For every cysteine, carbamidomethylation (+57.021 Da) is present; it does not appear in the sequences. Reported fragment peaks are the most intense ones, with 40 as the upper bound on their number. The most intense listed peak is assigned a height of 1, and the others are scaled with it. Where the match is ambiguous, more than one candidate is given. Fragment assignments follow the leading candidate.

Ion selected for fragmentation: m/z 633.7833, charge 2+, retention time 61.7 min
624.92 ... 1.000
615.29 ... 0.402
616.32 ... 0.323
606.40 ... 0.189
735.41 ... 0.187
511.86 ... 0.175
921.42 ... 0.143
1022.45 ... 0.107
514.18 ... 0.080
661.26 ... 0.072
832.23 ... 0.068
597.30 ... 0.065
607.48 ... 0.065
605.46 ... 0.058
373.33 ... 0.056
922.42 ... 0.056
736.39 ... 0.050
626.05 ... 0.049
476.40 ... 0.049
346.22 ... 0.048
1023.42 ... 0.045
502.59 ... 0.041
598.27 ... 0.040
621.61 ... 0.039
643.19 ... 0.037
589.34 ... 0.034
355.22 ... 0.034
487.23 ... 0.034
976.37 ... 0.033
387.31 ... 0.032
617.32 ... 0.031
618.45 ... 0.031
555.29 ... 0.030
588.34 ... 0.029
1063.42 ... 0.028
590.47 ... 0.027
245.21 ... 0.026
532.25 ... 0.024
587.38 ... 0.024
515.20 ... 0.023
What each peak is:
y6+ 606.40
y7+ +E 735.41
y8+ +W 921.42
y9+ +T 1022.45
y9++ 511.86
b2+ +DE 245.21
b3+ +T 346.22
b4+ +W 532.25
b5+ +E 661.26
b8+ +PFA 976.37
b9+ +S 1063.42
y6-H2O+ 588.34
y6-NH3+ 589.34
b4-H2O+ 514.18
b5-H2O+ 643.19
prec-H2O++ 624.92
b4-H2O+ iso1 515.20
y6+ iso1 607.48
y7+ iso1 736.39
y8+ iso1 922.42
y9+ iso1 1023.42
Proposed peptide: DETWEPFASGK
Estimated confidence: 99%
Chemical formula: C57H79N13O20
Mass error: -3.5 ppm
Explained intensity: 63%
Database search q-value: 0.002
Protein match: Transthyretin (TTR, O46375)
Organism: Bos taurus
Measured neutral mass: 1265.552 Da
Termini: one end was not made by the enzyme

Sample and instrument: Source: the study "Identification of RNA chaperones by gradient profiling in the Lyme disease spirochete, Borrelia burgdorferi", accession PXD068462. The specimen is from Borreliella burgdorferi. Recorded for this sample: run type: fraction series; strain: B31-5A4; material: cell lysate; medium: BSK-II medium; extract: glycerol gradient 10-40% fraction; fraction: fraction 2. The protease here was trypsin. Fragmentation by CID; spectra measured on LTQ Orbitrap Velos. MS2 resolution: low (0.5 m/z tolerance).